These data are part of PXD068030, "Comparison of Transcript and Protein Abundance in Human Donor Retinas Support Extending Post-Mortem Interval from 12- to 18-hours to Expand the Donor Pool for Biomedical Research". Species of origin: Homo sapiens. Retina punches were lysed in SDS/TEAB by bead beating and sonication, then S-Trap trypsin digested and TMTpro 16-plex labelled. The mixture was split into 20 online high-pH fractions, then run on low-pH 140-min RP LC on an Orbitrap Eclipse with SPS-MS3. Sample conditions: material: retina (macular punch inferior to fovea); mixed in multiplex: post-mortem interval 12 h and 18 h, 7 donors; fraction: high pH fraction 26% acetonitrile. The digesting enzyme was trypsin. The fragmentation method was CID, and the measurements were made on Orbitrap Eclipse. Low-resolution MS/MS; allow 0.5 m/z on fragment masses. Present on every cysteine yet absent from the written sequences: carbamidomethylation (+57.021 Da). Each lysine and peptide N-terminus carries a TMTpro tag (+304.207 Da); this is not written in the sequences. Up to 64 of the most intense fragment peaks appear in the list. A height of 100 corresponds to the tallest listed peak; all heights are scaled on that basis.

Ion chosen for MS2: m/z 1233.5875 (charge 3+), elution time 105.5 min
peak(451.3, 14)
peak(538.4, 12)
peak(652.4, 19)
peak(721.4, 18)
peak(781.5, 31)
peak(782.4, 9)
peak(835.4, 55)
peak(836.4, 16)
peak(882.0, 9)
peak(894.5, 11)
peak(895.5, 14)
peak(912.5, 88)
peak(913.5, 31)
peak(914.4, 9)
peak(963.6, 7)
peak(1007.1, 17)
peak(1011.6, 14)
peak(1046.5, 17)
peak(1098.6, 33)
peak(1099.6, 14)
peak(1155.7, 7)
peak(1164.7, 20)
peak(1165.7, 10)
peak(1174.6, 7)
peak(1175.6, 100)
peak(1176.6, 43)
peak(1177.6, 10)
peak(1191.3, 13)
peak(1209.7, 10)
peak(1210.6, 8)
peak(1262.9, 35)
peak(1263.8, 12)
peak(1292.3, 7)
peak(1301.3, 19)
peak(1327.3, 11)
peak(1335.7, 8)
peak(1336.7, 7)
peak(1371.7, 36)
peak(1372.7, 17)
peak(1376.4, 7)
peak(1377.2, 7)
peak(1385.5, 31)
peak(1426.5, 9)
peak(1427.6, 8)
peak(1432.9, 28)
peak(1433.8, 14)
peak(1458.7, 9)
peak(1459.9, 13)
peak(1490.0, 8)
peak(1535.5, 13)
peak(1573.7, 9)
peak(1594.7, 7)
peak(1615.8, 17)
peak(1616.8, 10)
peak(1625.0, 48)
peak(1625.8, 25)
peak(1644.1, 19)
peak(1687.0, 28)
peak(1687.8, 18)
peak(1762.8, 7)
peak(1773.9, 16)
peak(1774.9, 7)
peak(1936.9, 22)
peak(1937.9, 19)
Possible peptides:
- GMLDNPNEPVSDLSYFDCIESVMENSK, firm
Formula: C146[13C]14H250N34[15N]4O55S3
Mass error: -1.1 ppm
Matched intensity: 85%
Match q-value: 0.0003
Precursor neutral mass: 3697.741 Da
Stretches of unproven order: G1-D4, P6-N7, P9-V10, D17-E20
Fragment ions:
mz,ion
1175.6,b8
912.5,y5
835.4,b5
1625.0,b26++
1176.6,b8 13C
1371.7,b10
1262.9,y19++
1098.6,y7
781.5,y4
1385.5,b22-H2O++
913.5,y5 13C
1432.9,y22++
1687.0,b13
1936.9,b15
1164.7,y17++
1301.3,b20++
1937.9,b15 13C
652.4,y3
1687.8,b13 13C
721.4,b4
1007.1,y14++
1372.7,b10 13C
1046.5,b7
1615.8,y11
836.4,b5 13C
1773.9,b14
451.3,y1
1099.6,y7 13C
1011.6,y6
895.5,y5-NH3
1459.9,b23++
538.4,y2
1327.3,y20++
894.5,y5-H2O
1616.8,y11 13C
1209.7,y8-H2O
1573.7,b12
882.0,y12++
782.4,y4 13C
1458.7,b11
1490.0,y23++
1335.7,b21-H2O++
1594.7,y25-H2O++
963.6,y13++
1292.3,b20-H2O++
1762.8,y12
1774.9,b14 13C
1155.7,y17-H2O++